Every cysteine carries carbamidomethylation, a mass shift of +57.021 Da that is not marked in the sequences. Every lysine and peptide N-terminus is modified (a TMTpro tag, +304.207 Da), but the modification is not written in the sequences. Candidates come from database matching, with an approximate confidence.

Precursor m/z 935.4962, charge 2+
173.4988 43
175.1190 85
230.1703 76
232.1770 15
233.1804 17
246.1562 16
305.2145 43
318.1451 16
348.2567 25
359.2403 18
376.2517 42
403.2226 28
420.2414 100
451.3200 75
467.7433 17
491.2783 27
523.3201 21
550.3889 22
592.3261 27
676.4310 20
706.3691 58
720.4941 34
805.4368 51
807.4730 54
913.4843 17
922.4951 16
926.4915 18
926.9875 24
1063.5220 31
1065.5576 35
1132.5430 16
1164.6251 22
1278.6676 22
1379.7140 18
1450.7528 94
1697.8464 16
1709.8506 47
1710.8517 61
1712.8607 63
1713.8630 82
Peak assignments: y1 175.12, y2 246.16, y3 359.24, y7 807.47, y9 1065.56, y10 1164.63, y11 1278.67, y12 1379.71, y13 1450.75, b1 420.24, b2 491.28, b3 592.33, b4 706.37, b5 805.44, b7 1063.52, b8-H2O 1132.54, precursor-H2O(2+) 926.49, precursor-NH3(2+) 926.99, tag ion 305.21
Sequence: DATNVEESFTILAR (confidence 0.99)
Mods: only the fixed ones | Elemental formula: C75[13C]7H133N19[15N]2O28 | Theoretical neutral mass: 1868.9804 Da | Precursor error: -1.4 ppm | Intensity explained: 50% | Bonds covered: 9 of 13 | Protein: small monomeric GTPase (Rab39a, D3ZZP2) | Taxon: Rattus norvegicus | Neutral mass: 1868.978 Da | Order not shown by the fragments: S8-I11

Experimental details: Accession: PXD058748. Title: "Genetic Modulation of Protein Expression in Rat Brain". Organism of origin: Rattus norvegicus. Sample details: material: whole brain. The peptides come from proteins digested with trypsin. Precursors were fragmented using HCD; instrument: Orbitrap Fusion.